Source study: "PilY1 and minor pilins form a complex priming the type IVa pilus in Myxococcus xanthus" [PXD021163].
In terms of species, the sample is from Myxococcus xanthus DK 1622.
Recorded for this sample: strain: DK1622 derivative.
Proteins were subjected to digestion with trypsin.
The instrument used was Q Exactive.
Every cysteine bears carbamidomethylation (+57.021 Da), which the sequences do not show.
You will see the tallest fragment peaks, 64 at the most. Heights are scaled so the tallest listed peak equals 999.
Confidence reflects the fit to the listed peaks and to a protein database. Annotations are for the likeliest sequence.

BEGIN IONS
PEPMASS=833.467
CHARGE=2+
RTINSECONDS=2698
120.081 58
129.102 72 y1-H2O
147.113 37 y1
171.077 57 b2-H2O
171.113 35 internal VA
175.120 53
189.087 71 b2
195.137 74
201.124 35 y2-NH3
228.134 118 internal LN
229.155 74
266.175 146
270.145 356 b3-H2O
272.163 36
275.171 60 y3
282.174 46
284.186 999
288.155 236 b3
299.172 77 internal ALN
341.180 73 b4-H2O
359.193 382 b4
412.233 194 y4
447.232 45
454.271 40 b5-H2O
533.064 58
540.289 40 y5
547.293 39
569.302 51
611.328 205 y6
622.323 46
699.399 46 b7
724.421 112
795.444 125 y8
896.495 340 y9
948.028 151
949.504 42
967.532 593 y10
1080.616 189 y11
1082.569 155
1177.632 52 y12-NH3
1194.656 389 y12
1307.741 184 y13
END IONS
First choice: STVALNLATALAQHGAK
Match confidence: 0.99
Next best: none close
Formula: C72H124N22O23
Theoretical neutral mass: 1664.9210 Da
Bonds covered: 13 of 16
Observed mass: 1664.919 Da